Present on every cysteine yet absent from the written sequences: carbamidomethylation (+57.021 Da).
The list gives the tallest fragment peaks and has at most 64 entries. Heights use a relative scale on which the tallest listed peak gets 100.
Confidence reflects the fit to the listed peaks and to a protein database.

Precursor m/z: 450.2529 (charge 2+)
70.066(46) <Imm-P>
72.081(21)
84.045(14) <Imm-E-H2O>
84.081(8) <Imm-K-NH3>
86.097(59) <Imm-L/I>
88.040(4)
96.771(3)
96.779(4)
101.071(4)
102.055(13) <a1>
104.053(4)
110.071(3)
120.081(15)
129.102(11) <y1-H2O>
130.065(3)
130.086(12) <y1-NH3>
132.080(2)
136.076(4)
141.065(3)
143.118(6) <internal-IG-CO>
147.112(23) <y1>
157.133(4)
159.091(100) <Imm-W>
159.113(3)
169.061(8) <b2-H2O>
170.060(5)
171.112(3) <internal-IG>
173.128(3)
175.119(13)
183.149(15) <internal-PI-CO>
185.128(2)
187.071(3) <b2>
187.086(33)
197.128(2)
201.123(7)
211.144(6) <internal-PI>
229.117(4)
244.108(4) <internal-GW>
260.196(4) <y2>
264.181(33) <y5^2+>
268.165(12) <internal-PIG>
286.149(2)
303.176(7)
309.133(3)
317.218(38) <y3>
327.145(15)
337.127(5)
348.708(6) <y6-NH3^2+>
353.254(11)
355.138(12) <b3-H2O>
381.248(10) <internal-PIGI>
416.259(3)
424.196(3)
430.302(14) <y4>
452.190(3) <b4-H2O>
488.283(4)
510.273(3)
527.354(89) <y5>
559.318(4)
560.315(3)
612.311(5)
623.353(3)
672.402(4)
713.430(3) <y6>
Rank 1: EGWPIGIK [0.99]
Mods: none | Chemical formula: C43H66N10O11 | Monoisotopic mass: 898.4913 Da | Share of listed intensity explained: 71% | Order not fixed by the main ion series: E1-G2

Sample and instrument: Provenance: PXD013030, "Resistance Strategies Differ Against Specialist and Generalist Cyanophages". The enzyme used for digestion was trypsin. Instrument used: Q Exactive. Fragmentation used: HCD.